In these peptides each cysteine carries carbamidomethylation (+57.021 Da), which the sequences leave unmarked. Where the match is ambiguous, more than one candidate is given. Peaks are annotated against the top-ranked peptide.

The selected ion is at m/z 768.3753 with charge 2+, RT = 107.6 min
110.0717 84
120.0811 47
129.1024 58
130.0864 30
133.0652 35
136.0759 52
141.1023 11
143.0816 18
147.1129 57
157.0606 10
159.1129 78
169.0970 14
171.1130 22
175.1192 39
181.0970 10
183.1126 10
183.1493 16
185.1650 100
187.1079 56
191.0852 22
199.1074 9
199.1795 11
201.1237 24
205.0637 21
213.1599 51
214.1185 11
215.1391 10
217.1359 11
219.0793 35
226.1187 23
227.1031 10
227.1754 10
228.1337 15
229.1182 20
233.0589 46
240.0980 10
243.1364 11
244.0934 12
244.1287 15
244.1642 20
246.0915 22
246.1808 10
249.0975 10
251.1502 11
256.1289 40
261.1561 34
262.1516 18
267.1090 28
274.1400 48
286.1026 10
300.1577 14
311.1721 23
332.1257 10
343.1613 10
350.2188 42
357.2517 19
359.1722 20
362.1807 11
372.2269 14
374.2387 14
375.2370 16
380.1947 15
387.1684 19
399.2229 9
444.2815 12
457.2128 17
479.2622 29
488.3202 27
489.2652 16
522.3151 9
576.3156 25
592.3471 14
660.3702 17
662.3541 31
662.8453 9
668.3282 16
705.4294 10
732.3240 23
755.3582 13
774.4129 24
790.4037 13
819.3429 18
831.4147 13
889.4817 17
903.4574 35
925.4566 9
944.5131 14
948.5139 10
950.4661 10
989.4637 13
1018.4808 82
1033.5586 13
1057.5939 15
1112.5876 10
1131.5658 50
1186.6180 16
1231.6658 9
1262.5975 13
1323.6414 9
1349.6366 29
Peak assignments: 175.1192 = y1 +R | 262.1516 = y2 +S | 375.2370 = y3 +L | 488.3202 = y4 +I | 660.3702 = y6 +GD | 774.4129 = y7 +N | 903.4574 = y8 +E | 1018.4808 = y9 +D | 1131.5658 = y10 +L | 1262.5975 = y11 +M | 1349.6366 = y12 +S | 187.1079 = b2 +SV | 274.1400 = b3 +S | 169.0970 = b2-H2O | 256.1289 = b3-H2O | 387.1684 = b4-H2O | 159.1129 = a2 | 399.2229 = internal GDIL
First choice: SVSMLDENGDILSR (almost certain, 99%)
Modifications: none; Theoretical neutral mass: 1534.7297 Da; Share of listed intensity explained: 27%; Neutral mass: 1534.736 Da
Further peaks fit a co-eluting peptide: VLHELLNEVDLNK, charge 2, m/z 768.43; its peaks: 147.1129 = y1 | 213.1599 = b2 | 261.1561 = y2 | 350.2188 = b3 | 374.2387 = y3 | 479.2622 = b4 | 489.2652 = y4 | 592.3471 = b5 | 705.4294 = b6 | 948.5139 = b8 | 1057.5939 = y9

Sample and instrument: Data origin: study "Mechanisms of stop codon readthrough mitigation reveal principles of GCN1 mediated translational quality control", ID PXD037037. The study covers Caenorhabditis elegans and Homo sapiens. Digestion was done with trypsin. Mass spectrometer: Q Exactive HF. Fragmentation method: HCD.